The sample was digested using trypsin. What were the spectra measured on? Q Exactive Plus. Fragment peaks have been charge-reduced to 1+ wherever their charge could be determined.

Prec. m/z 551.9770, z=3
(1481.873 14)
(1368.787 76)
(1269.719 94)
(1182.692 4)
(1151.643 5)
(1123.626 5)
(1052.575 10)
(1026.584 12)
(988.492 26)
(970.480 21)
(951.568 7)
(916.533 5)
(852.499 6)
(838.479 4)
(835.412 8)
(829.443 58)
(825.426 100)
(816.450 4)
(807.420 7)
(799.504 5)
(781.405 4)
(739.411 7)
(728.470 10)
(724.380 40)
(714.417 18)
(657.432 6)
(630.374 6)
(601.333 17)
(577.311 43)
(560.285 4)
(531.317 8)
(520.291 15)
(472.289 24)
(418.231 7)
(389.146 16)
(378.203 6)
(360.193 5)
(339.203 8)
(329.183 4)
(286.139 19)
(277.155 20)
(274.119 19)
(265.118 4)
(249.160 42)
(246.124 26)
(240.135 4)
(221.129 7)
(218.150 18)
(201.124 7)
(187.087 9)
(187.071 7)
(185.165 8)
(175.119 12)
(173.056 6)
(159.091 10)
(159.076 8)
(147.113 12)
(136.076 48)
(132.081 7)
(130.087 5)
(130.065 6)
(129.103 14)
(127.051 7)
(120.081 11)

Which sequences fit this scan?
  GDLVSRPIGEVLAEAK (very strong, 99%)

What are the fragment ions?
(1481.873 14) y14
(1368.787 76) y13
(1269.719 94) y12
(1182.692 4) y11
(1151.643 5) ?
(1123.626 5) ?
(1052.575 10) ?
(1026.584 12) y10
(988.492 26) ?
(970.480 21) ?
(951.568 7) ?
(916.533 5) ?
(852.499 6) ?
(838.479 4) b8
(835.412 8) ?
(829.443 58) ?
(825.426 100) ?
(816.450 4) y8
(807.420 7) ?
(799.504 5) ?
(781.405 4) ?
(739.411 7) ?
(728.470 10) ?
(724.380 40) ?
(714.417 18) ?
(657.432 6) ?
(630.374 6) ?
(601.333 17) ?
(577.311 43) ?
(560.285 4) ?
(531.317 8) y5
(520.291 15) ?
(472.289 24) ?
(418.231 7) y4
(389.146 16) ?
(378.203 6) ?
(360.193 5) ?
(339.203 8) ?
(329.183 4) y3-H2O
(286.139 19) b3
(277.155 20) ?
(274.119 19) ?
(265.118 4) ?
(249.160 42) ?
(246.124 26) ?
(240.135 4) ?
(221.129 7) ?
(218.150 18) y2
(201.124 7) y2-NH3
(187.087 9) ?
(187.071 7) ?
(185.165 8) ?
(175.119 12) ?
(173.056 6) b2
(159.091 10) ?
(159.076 8) ?
(147.113 12) y1
(136.076 48) ?
(132.081 7) ?
(130.087 5) y1-NH3
(130.065 6) ?
(129.103 14) y1-H2O
(127.051 7) ?
(120.081 11) ?

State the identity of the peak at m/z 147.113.
That's y1 at m/z 147.113, in other words the last residue (K), charge 1+.

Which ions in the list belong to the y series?
y1, y2, y4, y5, y8, y10, y11, y12, y13 and y14.

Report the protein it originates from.
Ribosomal protein uS12 methylthiotransferase RimO (rimO, A0AAW6S2L1), residues 164 to 179.